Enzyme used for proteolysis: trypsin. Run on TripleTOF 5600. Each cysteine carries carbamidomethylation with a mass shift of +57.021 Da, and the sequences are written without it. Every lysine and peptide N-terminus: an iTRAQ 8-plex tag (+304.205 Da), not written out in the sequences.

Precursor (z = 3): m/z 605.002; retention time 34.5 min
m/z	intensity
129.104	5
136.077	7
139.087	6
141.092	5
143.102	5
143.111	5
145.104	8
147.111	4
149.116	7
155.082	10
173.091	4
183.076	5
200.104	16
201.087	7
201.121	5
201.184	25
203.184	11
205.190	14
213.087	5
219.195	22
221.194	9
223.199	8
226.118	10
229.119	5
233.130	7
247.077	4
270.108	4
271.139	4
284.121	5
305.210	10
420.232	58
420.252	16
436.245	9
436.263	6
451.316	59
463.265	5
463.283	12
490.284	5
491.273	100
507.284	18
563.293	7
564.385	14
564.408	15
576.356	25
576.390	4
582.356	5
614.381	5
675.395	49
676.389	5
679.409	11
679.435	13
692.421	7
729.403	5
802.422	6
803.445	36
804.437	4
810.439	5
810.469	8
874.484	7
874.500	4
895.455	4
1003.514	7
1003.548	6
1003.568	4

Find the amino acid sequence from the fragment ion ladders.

In neutral form, the 3+ precursor at m/z 605.002 has a mass of 1811.984 Da.

y series, read from the C-terminus, beginning at water plus a proton (19.018):
y1 451.316: +432.298 = K(+304.21)
y2 564.408: +113.092 = L/I
y3 679.435: +115.027 = D
y4 810.469: +131.034 = M
Delta (MH+ - last y): 1002.52 = an open gap

b series, N-terminal end first, starting from the mass of a proton (1.007):
b1 420.232: +419.225 = D with the terminal +304.21
b2 491.273: +71.041 = A
b4 675.395: +184.122 = a gap consistent with A + L/I
b5 803.445: +128.050 = Q
b6 874.500: +71.055 = A
b7 1003.548: +129.048 = E

Combined: DA{184.122}QAEMDLK. These steps give only the mass of each gap. L stands for leucine or isoleucine, which have the same mass.

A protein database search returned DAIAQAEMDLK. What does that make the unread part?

184.122 Da is IA, whose residues add up to 184.121.
Its calculated mass is 1811.991 Da, and the precursor gives 1811.984.

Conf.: 0.99
Assigned peaks: 173.091: internal AE-28, 183.076: internal AE-18, 200.104: internal AQ, 201.087: internal AE, 201.121: internal DL-28, 229.119: internal DL, 271.139: internal AQA, 305.210: tag ion, 420.232: b1, 451.316: y1, 463.283: a2, 491.273: b2, 564.408: y2, 576.356: a3, 675.395: b4, 679.435: y3, 803.445: b5, 810.469: y4, 874.500: b6, 1003.548: b7